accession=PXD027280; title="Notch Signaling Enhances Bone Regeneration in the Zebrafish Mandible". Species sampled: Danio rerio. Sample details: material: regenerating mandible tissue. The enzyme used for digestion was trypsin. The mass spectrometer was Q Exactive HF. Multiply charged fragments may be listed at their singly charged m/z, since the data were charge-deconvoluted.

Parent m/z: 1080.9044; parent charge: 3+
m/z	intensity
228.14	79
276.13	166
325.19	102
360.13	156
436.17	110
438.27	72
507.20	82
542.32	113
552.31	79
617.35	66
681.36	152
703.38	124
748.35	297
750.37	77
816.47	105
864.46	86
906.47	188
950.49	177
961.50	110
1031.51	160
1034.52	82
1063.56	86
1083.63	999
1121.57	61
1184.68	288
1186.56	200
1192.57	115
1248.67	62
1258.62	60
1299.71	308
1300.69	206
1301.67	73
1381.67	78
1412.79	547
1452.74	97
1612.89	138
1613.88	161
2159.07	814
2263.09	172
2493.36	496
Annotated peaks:
ion	m/z
y6	703.38
y7 +L	816.47
y10 +PGI	1083.63
y10 2+	542.32
y11 +T	1184.68
y12 +D	1299.71
y13 +I	1412.79
y15 +SI	1612.89
y23	2493.36
b2 +FQ	276.13
b3 +C(+57.02)	436.17
b4 +A	507.20
b6 +QL	748.35
b10	1186.56
int QV	228.14
int LPN	325.19
int QC(+57.02)A	360.13
int PNQVLE	681.36
y15 M+1	1613.88
Shortlist:
- FQC(+57.02)AQLPNQVLESISIIDTPGILSGAK(+57.02)QR: less likely, 35%
Measured neutral mass: 3239.691 Da